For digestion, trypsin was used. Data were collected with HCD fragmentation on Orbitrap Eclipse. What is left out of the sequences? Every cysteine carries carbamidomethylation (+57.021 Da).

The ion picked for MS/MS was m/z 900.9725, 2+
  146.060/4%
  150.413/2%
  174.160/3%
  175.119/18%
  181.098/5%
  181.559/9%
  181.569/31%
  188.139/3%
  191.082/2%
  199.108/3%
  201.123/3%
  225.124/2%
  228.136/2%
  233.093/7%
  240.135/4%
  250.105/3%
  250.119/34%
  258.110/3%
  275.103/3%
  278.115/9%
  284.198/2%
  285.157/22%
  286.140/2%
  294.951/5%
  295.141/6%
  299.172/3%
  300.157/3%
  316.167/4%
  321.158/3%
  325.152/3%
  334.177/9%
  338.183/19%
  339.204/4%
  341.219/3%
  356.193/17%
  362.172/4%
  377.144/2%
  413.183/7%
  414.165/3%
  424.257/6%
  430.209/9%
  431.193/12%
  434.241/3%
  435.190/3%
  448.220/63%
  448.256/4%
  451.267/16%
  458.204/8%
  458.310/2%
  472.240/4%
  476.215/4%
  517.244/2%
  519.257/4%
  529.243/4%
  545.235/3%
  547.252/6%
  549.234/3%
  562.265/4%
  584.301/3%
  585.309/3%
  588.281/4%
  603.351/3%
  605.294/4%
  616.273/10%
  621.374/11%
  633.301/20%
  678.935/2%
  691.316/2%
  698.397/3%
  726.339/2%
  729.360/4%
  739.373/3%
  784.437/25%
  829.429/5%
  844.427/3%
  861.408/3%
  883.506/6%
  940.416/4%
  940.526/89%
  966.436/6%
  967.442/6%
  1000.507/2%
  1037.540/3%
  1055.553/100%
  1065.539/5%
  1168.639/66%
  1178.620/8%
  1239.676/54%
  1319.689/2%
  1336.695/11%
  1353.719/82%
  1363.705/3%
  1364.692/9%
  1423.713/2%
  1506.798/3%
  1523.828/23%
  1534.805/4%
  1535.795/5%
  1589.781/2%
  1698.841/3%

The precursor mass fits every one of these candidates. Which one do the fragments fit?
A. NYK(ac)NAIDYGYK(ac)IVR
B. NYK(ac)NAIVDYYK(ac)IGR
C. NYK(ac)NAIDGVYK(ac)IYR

Option C. b and y ions matched: 12 for A, 10 for B and 17 for C.

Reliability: very likely
Peaks accounted for:
  175.119 y1
  250.119 a2
  278.115 b2
  284.198 internal K(ac)I
  285.157 internal K(ac)N
  286.140 internal IDG
  299.172 internal NAI
  300.157 internal AID
  321.158 y2-NH3
  334.177 internal YK(ac)
  338.183 y2
  356.193 internal K(ac)NA
  430.209 b3-H2O
  431.193 b3-NH3
  434.241 y3-NH3
  435.190 internal DGVY
  448.220 b3
  451.267 y3
  519.257 internal YK(ac)NA
  545.235 b4-NH3
  562.265 b4
  616.273 b5-NH3
  621.374 y4
  633.301 b5
  729.360 b6-NH3
  784.437 y5
  861.408 b7
  883.506 y6
  940.526 y7
  1037.540 y8-H2O
  1055.553 y8
  1168.639 y9
  1239.676 y10
  1336.695 y11-NH3
  1353.719 y11
  1506.798 y12-NH3
  1523.828 y12